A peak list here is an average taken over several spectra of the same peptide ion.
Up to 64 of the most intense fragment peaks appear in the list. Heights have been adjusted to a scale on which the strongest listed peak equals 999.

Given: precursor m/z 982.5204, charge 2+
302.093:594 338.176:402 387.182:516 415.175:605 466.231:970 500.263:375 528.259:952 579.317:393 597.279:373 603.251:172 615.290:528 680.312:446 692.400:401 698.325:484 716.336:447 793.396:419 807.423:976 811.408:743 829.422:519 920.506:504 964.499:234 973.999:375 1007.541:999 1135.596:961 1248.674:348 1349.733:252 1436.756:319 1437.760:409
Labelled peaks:
302.093 b3
338.176 y2
387.182 a4
415.175 b4
466.231 y3
500.263 a5
528.259 b5
579.317 y4
597.279 b6-H2O
615.290 b6
692.400 y5
698.325 b7-H2O
716.336 b7
807.423 y6
811.408 b8-H2O
829.422 b8
920.506 y7
973.999 precursor-NH3++
1007.541 y8
1135.596 y9
1248.674 y10
1349.733 y11
1436.756 y12
1437.760 y12 13C
Sequence: ADDILSTLQSLDLIQYR
ID confidence: high
Modifications: none; Chemical formula: C86H142N22O30; Calculated monoisotopic mass: 1963.0262 Da; Bond coverage: 13 of 16; Order taken from the database: A1-D3, Y16-R17

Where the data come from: Biological source: Zea mays. How were the ions fragmented? By CID.